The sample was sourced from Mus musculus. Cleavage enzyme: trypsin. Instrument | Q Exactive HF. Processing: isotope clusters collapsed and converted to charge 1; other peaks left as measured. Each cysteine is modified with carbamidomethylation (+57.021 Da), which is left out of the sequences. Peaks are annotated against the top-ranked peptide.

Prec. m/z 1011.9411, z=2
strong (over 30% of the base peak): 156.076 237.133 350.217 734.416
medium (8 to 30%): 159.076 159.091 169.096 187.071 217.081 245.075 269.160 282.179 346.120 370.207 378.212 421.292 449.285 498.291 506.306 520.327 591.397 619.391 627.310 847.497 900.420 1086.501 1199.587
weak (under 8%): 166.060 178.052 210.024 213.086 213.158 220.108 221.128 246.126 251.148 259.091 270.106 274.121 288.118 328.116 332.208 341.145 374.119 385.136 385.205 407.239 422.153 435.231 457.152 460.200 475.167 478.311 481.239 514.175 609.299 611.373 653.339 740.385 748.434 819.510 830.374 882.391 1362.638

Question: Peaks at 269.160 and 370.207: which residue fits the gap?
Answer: The spacing of 101.047 matches threonine (T), whose residue mass is 101.048.

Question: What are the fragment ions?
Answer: 156.076 is y1 +H; 269.160 is y2 +L; 370.207 is y3 +T; 627.310 is y5 +EQ; 740.385 is y6 +I; 900.420 is y7 +C; 1086.501 is y8 +W; 1199.587 is y9 +L; 1362.638 is y10 +Y; 187.071 is b2 +GE; 288.118 is b3 +T; 251.148 is y2-H2O; 481.239 is y4-NH3; 609.299 is y5-H2O; 270.106 is b3-H2O; 385.136 is b4-H2O; 514.175 is b5-H2O; 159.076 is a2; 328.116 is internal ETD-H2O; 346.120 is internal ETD; 374.119 is internal DEE; 422.153 is internal EEY; 460.200 is internal LWC; 475.167 is internal ETDE; 159.091 is imm. W

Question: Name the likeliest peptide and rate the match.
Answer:
- GETDEEYLWCIEQTLH, probability 0.99

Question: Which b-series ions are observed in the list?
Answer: b2 and b3.

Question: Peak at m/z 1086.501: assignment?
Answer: mz=1086.501; ion=y8; description=the last 8 residues (WCIEQTLH), charge 1+

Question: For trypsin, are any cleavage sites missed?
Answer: Count: 0.

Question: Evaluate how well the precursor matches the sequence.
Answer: From the calculated m/z, 1011.9411, an error of 0.0 ppm follows.